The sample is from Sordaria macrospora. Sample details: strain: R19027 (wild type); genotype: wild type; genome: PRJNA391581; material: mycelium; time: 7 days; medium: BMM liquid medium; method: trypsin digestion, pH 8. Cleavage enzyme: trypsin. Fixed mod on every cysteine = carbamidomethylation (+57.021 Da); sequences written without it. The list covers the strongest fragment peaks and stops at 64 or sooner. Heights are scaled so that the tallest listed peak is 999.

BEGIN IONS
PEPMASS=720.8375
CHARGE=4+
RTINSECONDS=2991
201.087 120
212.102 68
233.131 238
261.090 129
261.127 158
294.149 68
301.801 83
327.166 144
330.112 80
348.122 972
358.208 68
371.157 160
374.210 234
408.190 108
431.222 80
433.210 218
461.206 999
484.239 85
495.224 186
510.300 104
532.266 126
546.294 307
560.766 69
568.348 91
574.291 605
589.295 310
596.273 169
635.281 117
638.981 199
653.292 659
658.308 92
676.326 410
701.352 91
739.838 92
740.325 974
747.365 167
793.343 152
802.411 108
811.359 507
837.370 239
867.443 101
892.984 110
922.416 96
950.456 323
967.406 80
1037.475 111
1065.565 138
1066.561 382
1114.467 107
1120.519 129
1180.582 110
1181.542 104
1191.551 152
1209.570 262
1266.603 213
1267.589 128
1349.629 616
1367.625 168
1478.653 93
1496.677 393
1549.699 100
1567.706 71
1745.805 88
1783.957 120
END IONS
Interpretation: AEM[Oxidation]IIPASDISEHISTAGTEASGTSNM[Oxidation]K, probable
Calculated monoisotopic mass: 2879.3165 Da
Backbone bonds with an ion: 12 of 27
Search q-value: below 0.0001
Order taken from the database: A1-E2, P6-E20
Interpreted peaks:
| m/z | ion |
|---|---|
| 201.087 | b2 |
| 233.131 | int(M[Oxidation]I-CO) |
| 261.127 | int(M[Oxidation]I) |
| 294.149 | y2 |
| 330.112 | b3-H2O |
| 348.122 | b3 |
| 371.157 | int(PASD) |
| 374.210 | int(M[Oxidation]II) |
| 408.190 | y3 |
| 431.222 | y4-CH4SO |
| 433.210 | a4 |
| 461.206 | b4 |
| 484.239 | int(PASDI) |
| 495.224 | y4 |
| 546.294 | a5 |
| 574.291 | b5 |
| 589.295 | y6-CH4SO |
| 596.273 | y5 |
| 635.281 | y6-H2O |
| 653.292 | y6 |
| 676.326 | y7-CH4SO |
| 740.325 | y7 |
| 747.365 | y8-CH4SO |
| 793.343 | y8-H2O |
| 811.359 | y8 |
| 1367.625 | b27++ |